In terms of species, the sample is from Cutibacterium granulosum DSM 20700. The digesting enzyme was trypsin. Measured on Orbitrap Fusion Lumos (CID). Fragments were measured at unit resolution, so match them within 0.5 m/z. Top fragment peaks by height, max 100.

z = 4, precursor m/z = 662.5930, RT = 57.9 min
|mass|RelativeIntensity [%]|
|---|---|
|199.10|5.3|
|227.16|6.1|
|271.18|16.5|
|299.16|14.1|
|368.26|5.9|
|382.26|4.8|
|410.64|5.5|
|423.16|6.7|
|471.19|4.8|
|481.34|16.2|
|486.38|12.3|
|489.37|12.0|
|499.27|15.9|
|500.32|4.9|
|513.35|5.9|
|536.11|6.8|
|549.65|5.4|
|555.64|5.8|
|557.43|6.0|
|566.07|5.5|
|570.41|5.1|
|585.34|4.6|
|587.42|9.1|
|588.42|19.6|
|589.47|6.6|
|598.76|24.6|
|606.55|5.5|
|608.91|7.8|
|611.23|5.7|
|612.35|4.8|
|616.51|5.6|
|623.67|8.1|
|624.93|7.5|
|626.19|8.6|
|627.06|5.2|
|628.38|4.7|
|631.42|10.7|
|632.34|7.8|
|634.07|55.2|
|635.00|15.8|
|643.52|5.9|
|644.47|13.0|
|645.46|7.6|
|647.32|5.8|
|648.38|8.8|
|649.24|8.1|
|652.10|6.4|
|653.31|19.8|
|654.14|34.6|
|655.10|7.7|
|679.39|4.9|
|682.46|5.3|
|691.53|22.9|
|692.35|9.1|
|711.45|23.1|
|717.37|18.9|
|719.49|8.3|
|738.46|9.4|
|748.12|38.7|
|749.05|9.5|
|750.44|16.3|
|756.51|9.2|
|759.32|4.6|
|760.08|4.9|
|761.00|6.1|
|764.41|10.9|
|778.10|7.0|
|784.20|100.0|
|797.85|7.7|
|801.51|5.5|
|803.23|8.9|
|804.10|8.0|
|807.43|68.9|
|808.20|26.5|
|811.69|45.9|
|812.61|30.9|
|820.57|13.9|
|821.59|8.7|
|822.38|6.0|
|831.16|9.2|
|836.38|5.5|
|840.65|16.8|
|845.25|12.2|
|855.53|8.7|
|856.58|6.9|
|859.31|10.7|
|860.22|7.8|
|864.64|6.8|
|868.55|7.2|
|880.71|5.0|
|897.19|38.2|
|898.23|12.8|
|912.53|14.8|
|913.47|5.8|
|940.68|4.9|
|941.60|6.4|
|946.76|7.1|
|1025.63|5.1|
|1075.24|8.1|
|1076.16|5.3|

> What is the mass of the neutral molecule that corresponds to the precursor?
The value is 2646.343 Da, the product of (m/z − 1.00728) and 4.

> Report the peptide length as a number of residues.
24 residues long.

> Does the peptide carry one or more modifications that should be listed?
Modifications to report: none.

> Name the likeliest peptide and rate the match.
AGGITVEQVGLQIDPHTHDIDYLR [99%]

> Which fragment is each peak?
271.18: y2-17 or a4; 299.16: b4; 481.34: b6-18; 499.27: b6; 500.32: b6 isotope; 628.38: b7; 634.07: b13^2; 679.39: y5; 691.53: b14^2 or y11^2; 717.37: y18^3; 738.46: b8-18; 748.12: y12^2; 756.51: b8; 784.20: y20^3; 811.69: y13^2; 840.65: y22^3; 855.53: b9; 868.55: y14^2; 897.19: y15^2; 912.53: b10; 1025.63: b11; 1075.24: y18^2

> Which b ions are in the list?
b4, b6, b7, b8, b9, b10, b11 and b13.